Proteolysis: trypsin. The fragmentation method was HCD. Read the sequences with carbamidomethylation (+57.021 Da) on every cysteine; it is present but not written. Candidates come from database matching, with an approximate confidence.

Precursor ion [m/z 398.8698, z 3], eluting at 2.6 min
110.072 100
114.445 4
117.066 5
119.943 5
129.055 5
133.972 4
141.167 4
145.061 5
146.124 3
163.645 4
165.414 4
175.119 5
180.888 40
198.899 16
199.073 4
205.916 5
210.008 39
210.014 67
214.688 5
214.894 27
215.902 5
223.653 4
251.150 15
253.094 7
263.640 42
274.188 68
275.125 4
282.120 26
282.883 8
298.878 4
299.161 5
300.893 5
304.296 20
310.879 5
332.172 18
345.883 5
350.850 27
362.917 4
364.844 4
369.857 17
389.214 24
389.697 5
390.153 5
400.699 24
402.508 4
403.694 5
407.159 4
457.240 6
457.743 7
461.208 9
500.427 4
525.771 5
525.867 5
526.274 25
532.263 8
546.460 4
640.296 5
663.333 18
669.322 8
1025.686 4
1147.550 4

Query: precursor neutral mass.
M = (m/z − 1.00728) × 3 = 1193.588 Da.

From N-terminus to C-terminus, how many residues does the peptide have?
Residues: 10.

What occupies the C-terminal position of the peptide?
R, that is, arginine.

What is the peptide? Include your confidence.
SGHIHHHDVR
Certainty: high, 99%

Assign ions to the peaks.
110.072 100 imm. H
114.445 4 unknown
117.066 5 a2
119.943 5 unknown
129.055 5 unknown
133.972 4 unknown
141.167 4 unknown
145.061 5 b2
146.124 3 unknown
163.645 4 unknown
165.414 4 unknown
175.119 5 y1
180.888 40 unknown
198.899 16 unknown
199.073 4 unknown
205.916 5 unknown
210.008 39 unknown
210.014 67 unknown
214.688 5 unknown
214.894 27 unknown
215.902 5 unknown
223.653 4 unknown
251.150 15 HI internal
253.094 7 HD internal
263.640 42 y4^2
274.188 68 y2
275.125 4 HH internal
282.120 26 b3
282.883 8 unknown
298.878 4 unknown
299.161 5 unknown
300.893 5 unknown
304.296 20 unknown
310.879 5 unknown
332.172 18 y5^2
345.883 5 unknown
350.850 27 y8^3
362.917 4 unknown
364.844 4 unknown
369.857 17 y9^3
389.214 24 y3
389.697 5 unknown
390.153 5 HHD internal
400.699 24 y6^2
402.508 4 unknown
403.694 5 b7^2
407.159 4 unknown
457.240 6 y7^2
457.743 7 y7^2 M+1
461.208 9 b8^2
500.427 4 unknown
525.771 5 y8^2
525.867 5 unknown
526.274 25 y4
532.263 8 b5
546.460 4 unknown
640.296 5 unknown
663.333 18 y5
669.322 8 b6
1025.686 4 unknown
1147.550 4 unknown